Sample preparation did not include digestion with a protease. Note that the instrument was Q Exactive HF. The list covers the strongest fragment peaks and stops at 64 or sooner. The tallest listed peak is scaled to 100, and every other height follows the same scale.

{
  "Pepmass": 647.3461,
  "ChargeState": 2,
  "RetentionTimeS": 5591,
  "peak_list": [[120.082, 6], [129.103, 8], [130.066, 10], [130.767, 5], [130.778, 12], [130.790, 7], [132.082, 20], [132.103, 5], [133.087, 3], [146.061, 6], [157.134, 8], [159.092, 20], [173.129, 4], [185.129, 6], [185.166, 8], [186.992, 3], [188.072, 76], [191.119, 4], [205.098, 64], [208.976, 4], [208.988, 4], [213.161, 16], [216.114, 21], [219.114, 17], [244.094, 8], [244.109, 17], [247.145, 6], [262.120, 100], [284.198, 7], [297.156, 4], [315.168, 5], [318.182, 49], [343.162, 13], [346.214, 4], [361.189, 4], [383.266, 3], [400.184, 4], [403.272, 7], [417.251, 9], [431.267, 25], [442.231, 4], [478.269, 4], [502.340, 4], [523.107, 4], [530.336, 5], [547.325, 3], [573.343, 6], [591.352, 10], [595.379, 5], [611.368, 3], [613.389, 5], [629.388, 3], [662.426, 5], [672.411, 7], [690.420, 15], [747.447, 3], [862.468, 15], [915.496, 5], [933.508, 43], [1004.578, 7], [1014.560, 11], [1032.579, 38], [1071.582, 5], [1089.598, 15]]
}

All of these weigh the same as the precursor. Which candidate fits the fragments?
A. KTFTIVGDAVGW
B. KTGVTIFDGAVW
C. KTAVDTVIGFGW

KTFTIVGDAVGW, labeled A. For the b and y ions, the match counts are 11 for A, 4 for B and 4 for C.

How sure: 0.99
Assignments:
m/z 120.082: F immonium
m/z 159.092: W immonium
m/z 185.166: int. IV-CO
m/z 205.098: y(1)
m/z 213.161: int. IV
m/z 244.094: int. GDA
m/z 244.109: y(2)-H2O
m/z 262.120: y(2)
m/z 343.162: int. VGDA
m/z 361.189: y(3)
m/z 478.269: b(4)
m/z 573.343: b(5)-H2O
m/z 591.352: b(5)
m/z 662.426: a(6)
m/z 672.411: b(6)-H2O
m/z 690.420: b(6)
m/z 747.447: b(7)
m/z 862.468: b(8)
m/z 915.496: b(9)-H2O
m/z 933.508: b(9)
m/z 1004.578: a(10)
m/z 1014.560: b(10)-H2O
m/z 1032.579: b(10)
m/z 1071.582: b(11)-H2O
m/z 1089.598: b(11)